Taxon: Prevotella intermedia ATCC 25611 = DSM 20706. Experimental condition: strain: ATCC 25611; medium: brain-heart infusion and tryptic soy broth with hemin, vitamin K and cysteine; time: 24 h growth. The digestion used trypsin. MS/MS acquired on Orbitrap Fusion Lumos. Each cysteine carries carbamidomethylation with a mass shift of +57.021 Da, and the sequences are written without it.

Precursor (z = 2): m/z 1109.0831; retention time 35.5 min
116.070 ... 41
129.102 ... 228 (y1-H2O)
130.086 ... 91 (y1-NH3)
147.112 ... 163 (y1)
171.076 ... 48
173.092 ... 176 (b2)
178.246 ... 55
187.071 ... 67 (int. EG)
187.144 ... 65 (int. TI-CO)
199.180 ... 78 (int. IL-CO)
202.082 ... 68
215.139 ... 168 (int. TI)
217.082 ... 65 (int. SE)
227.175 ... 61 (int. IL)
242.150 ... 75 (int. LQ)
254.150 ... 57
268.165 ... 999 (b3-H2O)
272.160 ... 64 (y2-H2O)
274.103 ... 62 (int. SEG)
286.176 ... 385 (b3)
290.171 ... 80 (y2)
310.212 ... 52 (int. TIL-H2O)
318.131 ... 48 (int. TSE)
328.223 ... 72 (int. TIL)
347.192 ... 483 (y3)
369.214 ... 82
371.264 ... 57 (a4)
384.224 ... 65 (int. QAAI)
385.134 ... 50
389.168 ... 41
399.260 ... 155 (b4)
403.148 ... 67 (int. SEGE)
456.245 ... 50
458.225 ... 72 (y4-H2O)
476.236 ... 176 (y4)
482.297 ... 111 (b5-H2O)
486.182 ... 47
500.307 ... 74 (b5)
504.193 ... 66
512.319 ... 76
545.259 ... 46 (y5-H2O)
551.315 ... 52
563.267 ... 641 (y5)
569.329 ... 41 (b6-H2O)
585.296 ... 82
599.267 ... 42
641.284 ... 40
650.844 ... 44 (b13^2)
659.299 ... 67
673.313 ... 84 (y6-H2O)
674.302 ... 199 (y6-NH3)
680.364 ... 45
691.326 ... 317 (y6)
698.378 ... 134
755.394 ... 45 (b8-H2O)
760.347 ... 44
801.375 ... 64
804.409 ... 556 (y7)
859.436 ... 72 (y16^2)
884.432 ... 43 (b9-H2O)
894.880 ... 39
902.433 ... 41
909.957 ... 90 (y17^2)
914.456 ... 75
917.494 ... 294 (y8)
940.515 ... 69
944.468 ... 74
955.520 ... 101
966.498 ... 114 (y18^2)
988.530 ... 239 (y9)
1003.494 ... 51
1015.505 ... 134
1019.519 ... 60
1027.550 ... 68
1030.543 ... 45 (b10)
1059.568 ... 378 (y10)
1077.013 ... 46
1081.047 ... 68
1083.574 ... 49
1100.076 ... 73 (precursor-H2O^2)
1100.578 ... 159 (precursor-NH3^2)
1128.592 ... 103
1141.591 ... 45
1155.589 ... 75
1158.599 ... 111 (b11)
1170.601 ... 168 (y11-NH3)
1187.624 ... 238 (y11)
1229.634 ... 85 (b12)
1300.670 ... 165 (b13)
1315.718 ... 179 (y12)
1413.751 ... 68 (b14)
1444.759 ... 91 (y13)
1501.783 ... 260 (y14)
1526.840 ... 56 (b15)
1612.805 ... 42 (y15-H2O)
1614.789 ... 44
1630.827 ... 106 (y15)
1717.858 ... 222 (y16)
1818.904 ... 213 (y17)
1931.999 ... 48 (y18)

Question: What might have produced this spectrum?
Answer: {"ATILTSEGEKQAAILQSEGE(+14.02)K": "good"}

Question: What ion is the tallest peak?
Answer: mz=268.165; ion=b3-H2O; description=the first 3 residues (ATI), charge 1+ after loss of water